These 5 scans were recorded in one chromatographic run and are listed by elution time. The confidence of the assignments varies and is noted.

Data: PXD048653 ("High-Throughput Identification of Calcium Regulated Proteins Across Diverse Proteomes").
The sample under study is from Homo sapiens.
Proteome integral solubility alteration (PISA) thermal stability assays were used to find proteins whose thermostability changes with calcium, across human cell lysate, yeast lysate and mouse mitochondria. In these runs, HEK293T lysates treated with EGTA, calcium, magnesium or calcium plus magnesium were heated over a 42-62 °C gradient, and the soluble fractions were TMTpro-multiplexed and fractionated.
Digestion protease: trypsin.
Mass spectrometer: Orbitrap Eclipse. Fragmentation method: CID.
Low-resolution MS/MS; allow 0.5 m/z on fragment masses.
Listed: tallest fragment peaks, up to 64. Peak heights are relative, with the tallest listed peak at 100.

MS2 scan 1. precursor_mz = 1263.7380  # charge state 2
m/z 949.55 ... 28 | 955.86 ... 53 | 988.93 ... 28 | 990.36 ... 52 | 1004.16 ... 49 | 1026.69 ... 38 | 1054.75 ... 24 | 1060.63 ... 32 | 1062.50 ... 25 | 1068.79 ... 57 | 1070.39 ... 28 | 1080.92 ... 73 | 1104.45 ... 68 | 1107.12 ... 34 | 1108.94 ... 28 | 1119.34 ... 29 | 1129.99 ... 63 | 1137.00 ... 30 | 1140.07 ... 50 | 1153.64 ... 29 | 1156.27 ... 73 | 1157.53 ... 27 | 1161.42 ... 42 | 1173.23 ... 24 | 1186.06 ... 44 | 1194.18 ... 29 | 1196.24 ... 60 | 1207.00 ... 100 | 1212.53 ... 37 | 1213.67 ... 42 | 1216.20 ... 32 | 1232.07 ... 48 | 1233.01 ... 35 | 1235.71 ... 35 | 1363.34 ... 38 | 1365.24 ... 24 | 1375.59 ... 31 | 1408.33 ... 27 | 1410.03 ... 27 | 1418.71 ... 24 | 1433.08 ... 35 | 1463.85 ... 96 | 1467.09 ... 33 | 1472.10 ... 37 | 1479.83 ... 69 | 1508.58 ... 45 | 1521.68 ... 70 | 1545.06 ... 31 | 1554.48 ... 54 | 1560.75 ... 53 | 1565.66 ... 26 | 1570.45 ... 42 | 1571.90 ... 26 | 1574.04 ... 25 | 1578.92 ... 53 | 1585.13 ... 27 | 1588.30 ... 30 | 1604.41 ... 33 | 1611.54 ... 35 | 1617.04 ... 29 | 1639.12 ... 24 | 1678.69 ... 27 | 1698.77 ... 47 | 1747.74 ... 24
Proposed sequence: not identified

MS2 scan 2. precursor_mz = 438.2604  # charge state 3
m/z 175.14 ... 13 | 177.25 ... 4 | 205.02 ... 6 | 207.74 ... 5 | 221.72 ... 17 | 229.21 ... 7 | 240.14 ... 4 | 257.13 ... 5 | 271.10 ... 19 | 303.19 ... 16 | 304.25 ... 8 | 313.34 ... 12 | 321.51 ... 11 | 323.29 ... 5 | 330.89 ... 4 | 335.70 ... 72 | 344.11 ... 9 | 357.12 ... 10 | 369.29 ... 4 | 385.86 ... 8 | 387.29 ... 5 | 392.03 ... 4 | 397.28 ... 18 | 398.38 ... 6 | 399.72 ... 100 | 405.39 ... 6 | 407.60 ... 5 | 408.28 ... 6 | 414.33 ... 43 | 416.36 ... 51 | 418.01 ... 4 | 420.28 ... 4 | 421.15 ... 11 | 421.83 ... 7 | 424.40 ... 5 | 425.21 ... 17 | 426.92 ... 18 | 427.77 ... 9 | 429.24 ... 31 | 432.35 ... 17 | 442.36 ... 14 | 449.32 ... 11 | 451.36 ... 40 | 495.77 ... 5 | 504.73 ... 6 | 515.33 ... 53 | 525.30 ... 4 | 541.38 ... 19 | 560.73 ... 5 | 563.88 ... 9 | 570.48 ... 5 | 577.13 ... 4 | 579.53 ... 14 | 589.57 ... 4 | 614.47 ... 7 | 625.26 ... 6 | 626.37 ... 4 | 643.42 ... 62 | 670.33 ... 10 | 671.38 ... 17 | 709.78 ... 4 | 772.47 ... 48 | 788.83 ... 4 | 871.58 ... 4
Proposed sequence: [+304.2071]-HVEQVLQR [95%]
Modified residues: a TMTpro tag on the N-terminus
Stretches of unproven order: none
Assignments:
m/z 175.14 ... 13 [y1] | 177.25 ... 4 [n/a] | 205.02 ... 6 [n/a] | 207.74 ... 5 [n/a] | 221.72 ... 17 [b1++] | 229.21 ... 7 [n/a] | 240.14 ... 4 [n/a] | 257.13 ... 5 [n/a] | 271.10 ... 19 [b2++] | 303.19 ... 16 [y2] | 304.25 ... 8 [n/a] | 313.34 ... 12 [n/a] | 321.51 ... 11 [n/a] | 323.29 ... 5 [n/a] | 330.89 ... 4 [n/a] | 335.70 ... 72 [b3++] | 344.11 ... 9 [n/a] | 357.12 ... 10 [n/a] | 369.29 ... 4 [n/a] | 385.86 ... 8 [n/a] | 387.29 ... 5 [n/a] | 392.03 ... 4 [n/a] | 397.28 ... 18 [n/a] | 398.38 ... 6 [n/a] | 399.72 ... 100 [b4++] | 405.39 ... 6 [n/a] | 407.60 ... 5 [n/a] | 408.28 ... 6 [n/a] | 414.33 ... 43 [a1] | 416.36 ... 51 [y3] | 418.01 ... 4 [n/a] | 420.28 ... 4 [n/a] | 421.15 ... 11 [n/a] | 421.83 ... 7 [n/a] | 424.40 ... 5 [n/a] | 425.21 ... 17 [n/a] | 426.92 ... 18 [n/a] | 427.77 ... 9 [n/a] | 429.24 ... 31 [n/a] | 432.35 ... 17 [p-H2O+++] | 442.36 ... 14 [b1] | 449.32 ... 11 [b5++] | 451.36 ... 40 [n/a] | 495.77 ... 5 [n/a] | 504.73 ... 6 [n/a] | 515.33 ... 53 [y4] | 525.30 ... 4 [n/a] | 541.38 ... 19 [b2] | 560.73 ... 5 [n/a] | 563.88 ... 9 [n/a] | 570.48 ... 5 [n/a] | 577.13 ... 4 [n/a] | 579.53 ... 14 [n/a] | 589.57 ... 4 [n/a] | 614.47 ... 7 [n/a] | 625.26 ... 6 [n/a] | 626.37 ... 4 [n/a] | 643.42 ... 62 [y5] | 670.33 ... 10 [b3] | 671.38 ... 17 [n/a] | 709.78 ... 4 [n/a] | 772.47 ... 48 [y6] | 788.83 ... 4 [n/a] | 871.58 ... 4 [y7]

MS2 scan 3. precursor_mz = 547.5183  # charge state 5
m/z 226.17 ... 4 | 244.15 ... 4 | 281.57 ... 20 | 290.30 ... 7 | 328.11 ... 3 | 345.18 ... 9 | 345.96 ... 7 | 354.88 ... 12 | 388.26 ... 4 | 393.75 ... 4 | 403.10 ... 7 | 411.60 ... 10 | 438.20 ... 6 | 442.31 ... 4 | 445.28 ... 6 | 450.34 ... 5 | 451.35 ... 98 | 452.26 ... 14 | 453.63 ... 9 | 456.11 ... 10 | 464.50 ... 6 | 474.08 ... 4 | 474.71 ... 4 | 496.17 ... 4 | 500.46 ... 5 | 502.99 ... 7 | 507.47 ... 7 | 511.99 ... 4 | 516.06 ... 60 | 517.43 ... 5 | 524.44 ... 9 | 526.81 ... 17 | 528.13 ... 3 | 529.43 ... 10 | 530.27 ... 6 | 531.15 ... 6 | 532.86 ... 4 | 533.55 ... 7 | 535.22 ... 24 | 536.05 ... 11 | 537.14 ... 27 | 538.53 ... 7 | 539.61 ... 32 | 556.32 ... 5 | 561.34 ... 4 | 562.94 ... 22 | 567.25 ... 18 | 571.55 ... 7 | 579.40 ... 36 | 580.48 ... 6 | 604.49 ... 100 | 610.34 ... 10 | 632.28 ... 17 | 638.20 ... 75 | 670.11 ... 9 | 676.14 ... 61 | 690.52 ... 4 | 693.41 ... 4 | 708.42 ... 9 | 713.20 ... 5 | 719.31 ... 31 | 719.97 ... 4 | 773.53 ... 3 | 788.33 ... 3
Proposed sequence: [+304.2071]-RK[+304.2071]PPAMGQAPPATNEQK[+304.2071] [30%]; alternatively another sequence or form [70%]
Assignments:
m/z 226.17 ... 4 [n/a] | 244.15 ... 4 [n/a] | 281.57 ... 20 [n/a] | 290.30 ... 7 [n/a] | 328.11 ... 3 [n/a] | 345.18 ... 9 [n/a] | 345.96 ... 7 [n/a] | 354.88 ... 12 [y3++] | 388.26 ... 4 [n/a] | 393.75 ... 4 [n/a] | 403.10 ... 7 [n/a] | 411.60 ... 10 [n/a] | 438.20 ... 6 [n/a] | 442.31 ... 4 [n/a] | 445.28 ... 6 [n/a] | 450.34 ... 5 [n/a] | 451.35 ... 98 [y1] | 452.26 ... 14 [y1 isotope] | 453.63 ... 9 [n/a] | 456.11 ... 10 [n/a] | 464.50 ... 6 [n/a] | 474.08 ... 4 [n/a] | 474.71 ... 4 [n/a] | 496.17 ... 4 [n/a] | 500.46 ... 5 [n/a] | 502.99 ... 7 [n/a] | 507.47 ... 7 [n/a] | 511.99 ... 4 [n/a] | 516.06 ... 60 [b9+++] | 517.43 ... 5 [n/a] | 524.44 ... 9 [n/a] | 526.81 ... 17 [n/a] | 528.13 ... 3 [n/a] | 529.43 ... 10 [n/a] | 530.27 ... 6 [n/a] | 531.15 ... 6 [n/a] | 532.86 ... 4 [n/a] | 533.55 ... 7 [n/a] | 535.22 ... 24 [n/a] | 536.05 ... 11 [n/a] | 537.14 ... 27 [n/a] | 538.53 ... 7 [n/a] | 539.61 ... 32 [n/a] | 556.32 ... 5 [n/a] | 561.34 ... 4 [n/a] | 562.94 ... 22 [n/a] | 567.25 ... 18 [n/a] | 571.55 ... 7 [n/a] | 579.40 ... 36 [y2] | 580.48 ... 6 [y2 isotope] | 604.49 ... 100 [b12+++] | 610.34 ... 10 [n/a] | 632.28 ... 17 [n/a] | 638.20 ... 75 [b13+++] | 670.11 ... 9 [n/a] | 676.14 ... 61 [b14+++] | 690.52 ... 4 [n/a] | 693.41 ... 4 [n/a] | 708.42 ... 9 [y3] | 713.20 ... 5 [n/a] | 719.31 ... 31 [b15+++] | 719.97 ... 4 [n/a] | 773.53 ... 3 [b9++] | 788.33 ... 3 [n/a]

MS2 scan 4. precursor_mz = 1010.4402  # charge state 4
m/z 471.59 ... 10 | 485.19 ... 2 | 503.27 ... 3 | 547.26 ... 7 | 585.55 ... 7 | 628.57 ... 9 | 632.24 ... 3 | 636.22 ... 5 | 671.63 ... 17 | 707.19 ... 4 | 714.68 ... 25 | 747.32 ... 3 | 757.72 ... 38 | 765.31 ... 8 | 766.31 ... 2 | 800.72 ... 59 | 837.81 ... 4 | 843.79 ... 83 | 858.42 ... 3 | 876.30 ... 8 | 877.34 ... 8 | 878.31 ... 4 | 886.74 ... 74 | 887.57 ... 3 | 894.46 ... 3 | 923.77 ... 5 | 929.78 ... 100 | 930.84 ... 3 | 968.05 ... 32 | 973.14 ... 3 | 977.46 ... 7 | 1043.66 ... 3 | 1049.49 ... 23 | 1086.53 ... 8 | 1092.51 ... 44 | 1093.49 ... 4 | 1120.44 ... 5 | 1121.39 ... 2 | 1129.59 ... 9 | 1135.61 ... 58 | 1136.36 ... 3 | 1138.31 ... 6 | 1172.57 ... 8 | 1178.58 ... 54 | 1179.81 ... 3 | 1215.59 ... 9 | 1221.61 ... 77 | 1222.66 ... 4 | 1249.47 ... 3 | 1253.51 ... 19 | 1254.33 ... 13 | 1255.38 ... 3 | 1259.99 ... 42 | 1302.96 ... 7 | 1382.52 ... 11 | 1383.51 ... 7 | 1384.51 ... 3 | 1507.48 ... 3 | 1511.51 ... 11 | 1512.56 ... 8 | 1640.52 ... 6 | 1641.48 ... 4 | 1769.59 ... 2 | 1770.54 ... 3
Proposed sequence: unknown

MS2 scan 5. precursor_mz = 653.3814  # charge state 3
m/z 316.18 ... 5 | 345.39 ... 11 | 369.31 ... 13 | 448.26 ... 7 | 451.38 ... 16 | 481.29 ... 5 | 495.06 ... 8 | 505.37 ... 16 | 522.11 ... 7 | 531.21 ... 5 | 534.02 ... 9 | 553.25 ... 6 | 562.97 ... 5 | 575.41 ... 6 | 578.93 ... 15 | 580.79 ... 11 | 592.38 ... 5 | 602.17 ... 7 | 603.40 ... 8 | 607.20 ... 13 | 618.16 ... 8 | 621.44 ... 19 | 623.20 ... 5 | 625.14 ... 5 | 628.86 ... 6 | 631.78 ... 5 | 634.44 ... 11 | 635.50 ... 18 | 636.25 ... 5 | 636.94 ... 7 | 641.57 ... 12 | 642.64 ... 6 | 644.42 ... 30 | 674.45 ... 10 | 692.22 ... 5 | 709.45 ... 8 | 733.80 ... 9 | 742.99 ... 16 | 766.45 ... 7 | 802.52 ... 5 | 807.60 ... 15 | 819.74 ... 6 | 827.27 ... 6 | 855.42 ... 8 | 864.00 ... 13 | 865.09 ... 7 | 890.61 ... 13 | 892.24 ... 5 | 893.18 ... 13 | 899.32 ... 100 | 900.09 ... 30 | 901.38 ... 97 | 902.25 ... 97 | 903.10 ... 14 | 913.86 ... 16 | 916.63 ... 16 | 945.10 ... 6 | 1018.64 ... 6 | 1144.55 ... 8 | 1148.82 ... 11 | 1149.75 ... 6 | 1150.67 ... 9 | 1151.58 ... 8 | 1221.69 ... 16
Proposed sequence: [+304.2071]-K[+304.2071]TGNFQVTELGR [98%]
Modified residues: a TMTpro tag on the N-terminus and a TMTpro tag on K1
Stretches of unproven order: T2-G3, G11-R12
Assignments:
m/z 316.18 ... 5 [n/a] | 345.39 ... 11 [y3] | 369.31 ... 13 [b1++] | 448.26 ... 7 [b3++] | 451.38 ... 16 [n/a] | 481.29 ... 5 [n/a] | 495.06 ... 8 [n/a] | 505.37 ... 16 [b4++] | 522.11 ... 7 [n/a] | 531.21 ... 5 [n/a] | 534.02 ... 9 [n/a] | 553.25 ... 6 [n/a] | 562.97 ... 5 [n/a] | 575.41 ... 6 [y5] | 578.93 ... 15 [b5++] | 580.79 ... 11 [n/a] | 592.38 ... 5 [n/a] | 602.17 ... 7 [n/a] | 603.40 ... 8 [n/a] | 607.20 ... 13 [n/a] | 618.16 ... 8 [n/a] | 621.44 ... 19 [n/a] | 623.20 ... 5 [n/a] | 625.14 ... 5 [n/a] | 628.86 ... 6 [n/a] | 631.78 ... 5 [n/a] | 634.44 ... 11 [n/a] | 635.50 ... 18 [n/a] | 636.25 ... 5 [n/a] | 636.94 ... 7 [n/a] | 641.57 ... 12 [n/a] | 642.64 ... 6 [n/a] | 644.42 ... 30 [n/a] | 674.45 ... 10 [y6] | 692.22 ... 5 [n/a] | 709.45 ... 8 [a1] | 733.80 ... 9 [n/a] | 742.99 ... 16 [b8++] | 766.45 ... 7 [n/a] | 802.52 ... 5 [y7] | 807.60 ... 15 [b9++] | 819.74 ... 6 [n/a] | 827.27 ... 6 [n/a] | 855.42 ... 8 [n/a] | 864.00 ... 13 [b10++] | 865.09 ... 7 [n/a] | 890.61 ... 13 [n/a] | 892.24 ... 5 [n/a] | 893.18 ... 13 [n/a] | 899.32 ... 100 [n/a] | 900.09 ... 30 [n/a] | 901.38 ... 97 [n/a] | 902.25 ... 97 [n/a] | 903.10 ... 14 [n/a] | 913.86 ... 16 [n/a] | 916.63 ... 16 [n/a] | 945.10 ... 6 [n/a] | 1018.64 ... 6 [n/a] | 1144.55 ... 8 [n/a] | 1148.82 ... 11 [n/a] | 1149.75 ... 6 [n/a] | 1150.67 ... 9 [n/a] | 1151.58 ... 8 [n/a] | 1221.69 ... 16 [y11]